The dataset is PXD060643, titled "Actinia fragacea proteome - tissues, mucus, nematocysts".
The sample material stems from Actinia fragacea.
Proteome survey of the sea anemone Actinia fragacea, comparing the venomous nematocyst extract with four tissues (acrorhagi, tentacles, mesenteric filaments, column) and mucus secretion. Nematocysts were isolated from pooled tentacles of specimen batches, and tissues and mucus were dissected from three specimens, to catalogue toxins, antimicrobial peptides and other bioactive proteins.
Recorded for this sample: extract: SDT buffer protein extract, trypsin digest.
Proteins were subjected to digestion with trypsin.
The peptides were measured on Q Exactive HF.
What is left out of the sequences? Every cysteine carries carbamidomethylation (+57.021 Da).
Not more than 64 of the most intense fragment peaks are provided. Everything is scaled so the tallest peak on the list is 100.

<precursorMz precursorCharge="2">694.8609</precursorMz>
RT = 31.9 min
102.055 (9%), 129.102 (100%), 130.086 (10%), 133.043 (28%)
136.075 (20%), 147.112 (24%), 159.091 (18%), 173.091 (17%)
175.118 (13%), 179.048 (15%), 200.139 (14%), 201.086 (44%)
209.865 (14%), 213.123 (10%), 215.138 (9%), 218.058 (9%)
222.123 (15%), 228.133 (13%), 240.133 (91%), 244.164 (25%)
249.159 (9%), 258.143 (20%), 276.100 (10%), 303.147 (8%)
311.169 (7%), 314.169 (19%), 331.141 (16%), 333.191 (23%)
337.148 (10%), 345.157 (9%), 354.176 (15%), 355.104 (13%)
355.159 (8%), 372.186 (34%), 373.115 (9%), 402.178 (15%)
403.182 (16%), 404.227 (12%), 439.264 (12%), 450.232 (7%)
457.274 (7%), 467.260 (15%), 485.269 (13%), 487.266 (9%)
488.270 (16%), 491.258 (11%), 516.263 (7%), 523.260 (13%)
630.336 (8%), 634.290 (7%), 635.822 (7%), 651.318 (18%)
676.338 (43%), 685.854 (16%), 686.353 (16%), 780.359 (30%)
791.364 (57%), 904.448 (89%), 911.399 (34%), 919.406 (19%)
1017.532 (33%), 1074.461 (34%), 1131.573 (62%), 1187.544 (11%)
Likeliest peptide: EKNILDGQSAWK (0.99)
Calculated monoisotopic mass: 1387.7096 Da | Mass error: -1.7 ppm | Intensity explained: 57% | From protein: Major antigen-like (LOC116302485, A0A6P8ILG1) | Position in protein: 2093-2104 | Measured neutral mass: 1387.707 Da | Order not shown by the fragments: G7-Q8
Matched peaks:
y1-H2O: 129.10
b2-H2O: 240.13
y8: 904.45
y10: 1131.57
y7: 791.36
y6: 676.34
b3: 372.19
y9: 1017.53
y1: 147.11
y2: 333.19
b2: 258.14
imm(W): 159.09
precursor-H2O++ iso1: 686.35
precursor-H2O++: 685.85
b3-H2O: 354.18
b4-H2O: 467.26
int. NI-CO: 200.14
b4: 485.27
int. NI: 228.13
y3: 404.23
y4: 491.26
y1-NH3: 130.09
a1: 102.06
b3-NH3: 355.16
y11++: 630.34
a4: 457.27